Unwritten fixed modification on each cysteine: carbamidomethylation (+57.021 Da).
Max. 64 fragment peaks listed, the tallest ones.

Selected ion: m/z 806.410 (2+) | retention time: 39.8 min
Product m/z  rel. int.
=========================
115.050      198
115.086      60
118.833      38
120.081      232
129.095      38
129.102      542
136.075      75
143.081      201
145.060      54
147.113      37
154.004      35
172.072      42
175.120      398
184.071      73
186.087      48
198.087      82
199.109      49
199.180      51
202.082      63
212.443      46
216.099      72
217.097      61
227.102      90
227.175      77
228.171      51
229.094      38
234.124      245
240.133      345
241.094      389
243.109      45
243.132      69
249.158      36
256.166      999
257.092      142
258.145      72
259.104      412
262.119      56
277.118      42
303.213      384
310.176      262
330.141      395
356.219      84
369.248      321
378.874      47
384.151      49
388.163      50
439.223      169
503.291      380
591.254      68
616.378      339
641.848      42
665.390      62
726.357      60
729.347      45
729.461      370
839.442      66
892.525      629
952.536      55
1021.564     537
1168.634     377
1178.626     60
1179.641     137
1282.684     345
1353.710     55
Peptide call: [+43.0058]-ASGANFEYIIAEKR
Est. probability: 99%
Also possible: -
Calculated monoisotopic mass: 1610.8053 Da
Explained intensity: 63%
Protein match: Enoyl-CoA hydratase, mitochondrial (ECHS1, P30084)
Location: 28-41
Order taken from the database: A11-E12
Marked peaks: {"115.05": "b1", "120.08": "imm(F)", "136.08": "imm(Y)", "145.06": "int. SG", "175.12": "y1", "184.07": "b2-18", "186.09": "int. AN", "198.09": "int. SGA-18", "199.18": "int. II-28", "202.08": "b2", "216.10": "int. SGA", "227.18": "int. II", "234.12": "int. NF-28", "240.13": "int. EK-18", "241.09": "b3-18", "243.11": "int. GAN", "258.15": "int. EK", "259.10": "b3", "262.12": "int. NF", "277.12": "int. FE", "303.21": "y2", "330.14": "b4", "503.29": "y4", "591.25": "b6", "616.38": "y5", "641.85": "y10^2", "729.46": "y6", "892.53": "y7", "1021.56": "y8", "1168.63": "y9", "1282.68": "y10", "1353.71": "y11"}

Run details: The sample material stems from Homo sapiens. The sample: material: lung tissue; clinical group: adjacent non-tumor lung; method: label-free LC-MS/MS, Q Exactive, basic reversed-phase fractionation; fraction: bRPLC fraction 04. Ion dissociation was performed by HCD.